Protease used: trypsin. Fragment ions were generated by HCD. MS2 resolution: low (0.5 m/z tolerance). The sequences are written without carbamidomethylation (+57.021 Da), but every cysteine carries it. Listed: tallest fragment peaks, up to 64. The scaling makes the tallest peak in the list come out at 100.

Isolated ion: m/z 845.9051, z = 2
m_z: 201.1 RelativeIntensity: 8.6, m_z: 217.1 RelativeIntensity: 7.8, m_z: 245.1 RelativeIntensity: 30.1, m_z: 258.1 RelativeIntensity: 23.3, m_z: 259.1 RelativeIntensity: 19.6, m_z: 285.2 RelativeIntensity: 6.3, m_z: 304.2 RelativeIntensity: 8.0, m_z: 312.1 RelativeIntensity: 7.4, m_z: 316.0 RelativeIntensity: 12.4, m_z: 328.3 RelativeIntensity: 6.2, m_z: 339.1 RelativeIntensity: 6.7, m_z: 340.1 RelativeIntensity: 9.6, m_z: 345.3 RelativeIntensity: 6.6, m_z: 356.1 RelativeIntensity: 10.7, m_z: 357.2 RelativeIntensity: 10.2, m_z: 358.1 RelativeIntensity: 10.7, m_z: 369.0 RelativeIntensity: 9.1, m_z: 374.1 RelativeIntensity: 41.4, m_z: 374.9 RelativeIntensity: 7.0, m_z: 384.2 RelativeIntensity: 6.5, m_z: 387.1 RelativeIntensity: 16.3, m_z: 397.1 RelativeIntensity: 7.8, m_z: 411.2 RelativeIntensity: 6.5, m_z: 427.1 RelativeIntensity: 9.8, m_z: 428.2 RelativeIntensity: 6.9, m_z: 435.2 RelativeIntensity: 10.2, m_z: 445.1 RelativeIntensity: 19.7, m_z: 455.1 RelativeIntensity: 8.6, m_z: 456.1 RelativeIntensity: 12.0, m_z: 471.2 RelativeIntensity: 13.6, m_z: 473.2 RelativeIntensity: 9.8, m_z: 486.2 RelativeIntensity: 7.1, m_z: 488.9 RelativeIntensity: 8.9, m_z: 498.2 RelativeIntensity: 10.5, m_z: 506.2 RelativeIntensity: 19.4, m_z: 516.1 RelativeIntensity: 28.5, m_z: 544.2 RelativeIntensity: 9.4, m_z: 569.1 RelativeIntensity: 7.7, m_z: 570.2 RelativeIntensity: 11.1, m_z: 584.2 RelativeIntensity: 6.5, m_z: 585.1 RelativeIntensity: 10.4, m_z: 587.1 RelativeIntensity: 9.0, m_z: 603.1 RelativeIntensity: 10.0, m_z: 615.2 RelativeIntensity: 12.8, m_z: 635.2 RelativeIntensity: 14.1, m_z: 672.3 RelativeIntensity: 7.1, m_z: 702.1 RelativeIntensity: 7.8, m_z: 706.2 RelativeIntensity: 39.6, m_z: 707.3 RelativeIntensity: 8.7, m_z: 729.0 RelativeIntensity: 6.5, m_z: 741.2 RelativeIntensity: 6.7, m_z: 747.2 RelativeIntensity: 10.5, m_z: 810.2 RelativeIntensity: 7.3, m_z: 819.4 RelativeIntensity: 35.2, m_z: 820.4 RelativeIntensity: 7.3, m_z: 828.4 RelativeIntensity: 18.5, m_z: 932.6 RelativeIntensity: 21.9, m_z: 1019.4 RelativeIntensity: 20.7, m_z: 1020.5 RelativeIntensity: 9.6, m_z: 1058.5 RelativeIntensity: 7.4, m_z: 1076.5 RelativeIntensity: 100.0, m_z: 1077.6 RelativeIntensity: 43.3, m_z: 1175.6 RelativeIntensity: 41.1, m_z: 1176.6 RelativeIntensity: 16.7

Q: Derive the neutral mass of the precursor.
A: Neutral mass: 1689.796 Da; formula: (m/z − 1.00728) × 2.

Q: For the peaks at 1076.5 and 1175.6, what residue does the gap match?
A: The gap comes to 99.1. The residue that fits is valine (V), residue mass 99.1.

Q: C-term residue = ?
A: R, arginine.

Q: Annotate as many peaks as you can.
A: y2 (304.2), y3 (435.2), y4 (506.2), y5 (635.2), y6 (706.2), y7 (819.4), y9 (1019.4), y10 (1076.5), y11 (1175.6), b3 (258.1), b4 (387.1), b5 (516.1), b6 (615.2), b7 (672.3), y10-H2O (1058.5), b4-H2O (369.0), b5-H2O (498.2), b8-H2O (741.2), y6 13C (707.3), y7 13C (820.4), y9 13C (1020.5), y10 13C (1077.6), y11 13C (1176.6)

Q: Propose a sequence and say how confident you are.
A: AADEEVGSLIAEAMER
P(correct): 0.99
Lower-ranked matches: none in contention

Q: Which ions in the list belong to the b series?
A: b3, b4, b5, b6 and b7.

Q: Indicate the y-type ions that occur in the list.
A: y2, y3, y4, y5, y6, y7, y9, y10 and y11.

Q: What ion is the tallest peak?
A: The identity of the m/z 1076.5 peak is y10: the last 10 residues (GSLIAEAMER), charge 1+.